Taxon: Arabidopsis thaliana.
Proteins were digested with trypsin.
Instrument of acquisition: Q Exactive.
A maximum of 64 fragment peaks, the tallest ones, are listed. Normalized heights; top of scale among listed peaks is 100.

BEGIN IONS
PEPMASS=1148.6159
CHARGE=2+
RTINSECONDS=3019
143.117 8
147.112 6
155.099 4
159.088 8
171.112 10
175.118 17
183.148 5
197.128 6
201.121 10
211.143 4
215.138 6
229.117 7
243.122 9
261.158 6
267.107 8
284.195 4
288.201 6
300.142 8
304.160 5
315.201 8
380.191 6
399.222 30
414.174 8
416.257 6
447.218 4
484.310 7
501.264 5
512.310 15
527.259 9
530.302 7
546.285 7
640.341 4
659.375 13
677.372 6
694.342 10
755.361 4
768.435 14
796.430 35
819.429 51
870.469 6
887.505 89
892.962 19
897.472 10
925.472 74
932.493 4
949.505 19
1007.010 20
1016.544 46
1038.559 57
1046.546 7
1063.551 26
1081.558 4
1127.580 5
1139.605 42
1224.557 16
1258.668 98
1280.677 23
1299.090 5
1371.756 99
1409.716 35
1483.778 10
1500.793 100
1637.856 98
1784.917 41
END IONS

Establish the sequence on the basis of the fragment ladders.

A precursor at m/z 1148.6159 with charge 2+ means a neutral mass of 2295.217 Da.

y series from the C-terminal end, starting value H2O + H+ (19.018):
y1 175.118: +156.100 = R
y2 288.201: +113.083 = L/I
y3 416.257: +128.056 = Q
y4 530.302: +114.045 = N
y5 677.372: +147.070 = F
y7 887.505: +210.133 = possibly L/I + P
y8 1016.544: +129.039 = E
y10 1258.668: +242.124 = possibly E + L/I, or K + N
y11 1371.756: +113.088 = L/I
y12 1500.793: +129.037 = E
y13 1637.856: +137.063 = H
y14 1784.917: +147.061 = F
From the final y ion to the full peptide (MH+): 511.31 = an unassigned stretch

b-ion series, N-terminus onward, starting at 1.007 (a proton):
b2 171.112: +170.105 = possibly A + V, or G + L/I
b3 284.195: +113.083 = L/I
b4 399.222: +115.027 = D
b5 512.310: +113.088 = L/I
b6 659.375: +147.065 = F
b7 796.430: +137.055 = H
b8 925.472: +129.042 = E
b9 1038.559: +113.087 = L/I
b11 1280.677: +242.118 = possibly E + L/I, or K + N, or N + Q
b12 1409.716: +129.039 = E

Combined: [gap 170.105]LDLFHEL[gap 242.118]E[gap 210.133]FNQLR. These steps give only the mass of each gap. Each L may be isoleucine.

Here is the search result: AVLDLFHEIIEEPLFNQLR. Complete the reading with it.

170.105 = AV (calculated 170.106)
242.118 = IE (calculated 242.127)
210.133 = PL (calculated 210.137)
Its calculated mass is 2295.226 Da, and the precursor gives 2295.217.

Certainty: high, 99%
Fragment annotation: 143.117 (a2) | 171.112 (b2) | 175.118 (y1) | 183.148 (PL-28 internal) | 201.121 (LD-28 internal) | 211.143 (PL internal) | 229.117 (LD internal) | 261.158 (LF internal) | 267.107 (HE internal) | 284.195 (b3) | 288.201 (y2) | 380.191 (HEI internal) | 399.222 (b4) | 414.174 (FHE internal) | 416.257 (y3) | 484.310 (a5) | 512.310 (b5) | 527.259 (LFHE internal) | 530.302 (y4) | 659.375 (b6) | 677.372 (y5) | 768.435 (a7) | 796.430 (b7) | 819.429 (y13^2) | 870.469 (y7-17) | 887.505 (y7) | 892.962 (y14^2) | 897.472 (a8) | 925.472 (b8) | 949.505 (y15^2) | 1007.010 (y16^2) | 1016.544 (y8) | 1038.559 (b9) | 1063.551 (y17^2) | 1127.580 (y9-18) | 1139.605 (precursor-18^2) | 1258.668 (y10) | 1280.677 (b11) | 1371.756 (y11) | 1409.716 (b12) | 1483.778 (y12-17) | 1500.793 (y12) | 1637.856 (y13) | 1784.917 (y14)